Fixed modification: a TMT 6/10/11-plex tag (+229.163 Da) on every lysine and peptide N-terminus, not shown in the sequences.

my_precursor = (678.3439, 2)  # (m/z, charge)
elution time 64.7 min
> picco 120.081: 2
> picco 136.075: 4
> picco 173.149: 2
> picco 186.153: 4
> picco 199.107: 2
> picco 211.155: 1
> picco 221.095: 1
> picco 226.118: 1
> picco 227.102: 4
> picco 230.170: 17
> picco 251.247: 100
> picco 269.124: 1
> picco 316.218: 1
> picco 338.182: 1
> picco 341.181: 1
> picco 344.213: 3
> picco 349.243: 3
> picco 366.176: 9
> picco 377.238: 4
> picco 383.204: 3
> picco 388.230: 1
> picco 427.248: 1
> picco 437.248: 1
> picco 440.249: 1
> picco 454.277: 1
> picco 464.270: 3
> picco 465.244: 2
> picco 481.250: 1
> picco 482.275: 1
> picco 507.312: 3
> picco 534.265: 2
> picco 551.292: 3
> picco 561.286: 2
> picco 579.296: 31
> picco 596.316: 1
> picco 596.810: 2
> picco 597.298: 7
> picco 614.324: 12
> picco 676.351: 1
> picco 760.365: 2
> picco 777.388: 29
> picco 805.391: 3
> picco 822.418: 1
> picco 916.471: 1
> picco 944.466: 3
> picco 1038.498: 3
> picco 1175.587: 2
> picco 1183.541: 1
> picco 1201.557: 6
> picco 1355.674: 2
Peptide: FSDPERVNY (prob. 99%)
Calculated monoisotopic mass: 1354.6720 Da | Precursor error: +0.9 ppm | Intensity explained: 40% | Bond coverage: 6 of 8 | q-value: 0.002 | Taxon: Homo sapiens | Precursor neutral mass: 1354.673 Da | Specificity: one end was not made by the enzyme
Fragment ions: y4 (551.292); y6 (777.388); b1 (377.238); b2 (464.270); b3 (579.296); b4 (676.351); b5 (805.391); b6 2+ (481.250); y4-NH3 (534.265); y6-NH3 (760.365); b3-H2O (561.286); b6-NH3 (944.466); a1 (349.243); parent (1355.674); internal PER (383.204); internal PERV (482.275); internal PERVN (596.316); immonium F (120.081); immonium Y (136.075); tag ion (230.170)

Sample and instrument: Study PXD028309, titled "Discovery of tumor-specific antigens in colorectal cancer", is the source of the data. The sample was prepared from Homo sapiens. Experimental condition: material: colon tissue (tumor and matched normal adjacent tissue); clinical group: colorectal cancer patient; extract: MHC class I immunoprecipitation (W6/32); tmt channels: normal adjacent tissue (126) and tumor (127N). Proteolysis: trypsin. Analysis was carried out on Orbitrap Exploris 480.